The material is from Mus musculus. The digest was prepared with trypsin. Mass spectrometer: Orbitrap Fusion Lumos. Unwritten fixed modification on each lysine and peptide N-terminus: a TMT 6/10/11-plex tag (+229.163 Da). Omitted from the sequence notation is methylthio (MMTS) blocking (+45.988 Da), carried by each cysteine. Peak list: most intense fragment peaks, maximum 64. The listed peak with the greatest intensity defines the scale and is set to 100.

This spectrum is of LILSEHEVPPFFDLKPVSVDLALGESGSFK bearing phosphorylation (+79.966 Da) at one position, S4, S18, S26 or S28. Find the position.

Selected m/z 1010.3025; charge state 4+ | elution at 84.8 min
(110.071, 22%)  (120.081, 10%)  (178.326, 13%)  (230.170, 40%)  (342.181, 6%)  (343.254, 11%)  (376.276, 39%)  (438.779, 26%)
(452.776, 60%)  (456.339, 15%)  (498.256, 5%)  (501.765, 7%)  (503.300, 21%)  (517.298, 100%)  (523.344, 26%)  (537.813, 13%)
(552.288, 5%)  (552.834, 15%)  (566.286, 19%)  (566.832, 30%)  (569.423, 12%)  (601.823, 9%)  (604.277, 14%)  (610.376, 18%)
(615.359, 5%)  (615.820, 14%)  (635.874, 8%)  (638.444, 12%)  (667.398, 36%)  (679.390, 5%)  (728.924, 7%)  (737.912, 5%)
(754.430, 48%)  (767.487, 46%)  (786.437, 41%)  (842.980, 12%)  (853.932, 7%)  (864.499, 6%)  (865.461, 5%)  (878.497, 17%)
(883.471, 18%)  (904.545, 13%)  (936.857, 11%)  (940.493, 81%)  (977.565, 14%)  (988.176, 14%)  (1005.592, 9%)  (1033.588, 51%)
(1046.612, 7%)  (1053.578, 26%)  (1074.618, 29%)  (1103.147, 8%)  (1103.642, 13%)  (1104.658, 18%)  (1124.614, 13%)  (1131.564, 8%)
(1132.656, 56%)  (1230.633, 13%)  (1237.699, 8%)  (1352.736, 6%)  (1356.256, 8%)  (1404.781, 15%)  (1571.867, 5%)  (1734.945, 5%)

S4 carries the modification: LILS(ph)EHEVPPFFDLKPVSVDLALGESGSFK. Modification at S4 explains b7^2 at 566.286, b8^2 at 615.820 and y22^2 at 1404.781; modification at S18 does not. It is S4, and not S26, that fits y5 at 754.430, y7 at 940.493 and y8 at 1053.578. The fragment evidence, y4 at 667.398, y5 at 754.430 and y7 at 940.493, agrees with S4 but not with S28.

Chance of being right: 99%
Labelled peaks:
376.276 y1
523.344 y2
610.376 y3
667.398 y4
754.430 y5
883.471 y6
940.493 y7
1053.578 y8
1124.614 y9
1237.699 y10
1352.736 y11
1734.945 y15
1046.612 y16^2
1103.147 y17^2
1356.256 y21^2
1404.781 y22^2
936.857 y22^3
343.254 b1
456.339 b2
569.423 b3
865.461 b5
501.765 b6^2
1131.564 b7
566.286 b7^2
1230.633 b8
615.820 b8^2
638.444 b4-H3PO4
767.487 b5-H3PO4
904.545 b6-H3PO4
452.776 b6-H3PO4^2
517.298 b7-H3PO4^2
1132.656 b8-H3PO4
566.832 b8-H3PO4^2
615.359 b9-H3PO4^2
1103.642 b15-H3PO4^2
342.181 internal-PPF
498.256 internal-PVSVD
604.277 internal-PPFFD
977.565 internal-PFFDLK
110.071 imm H
120.081 imm F
230.170 whole tag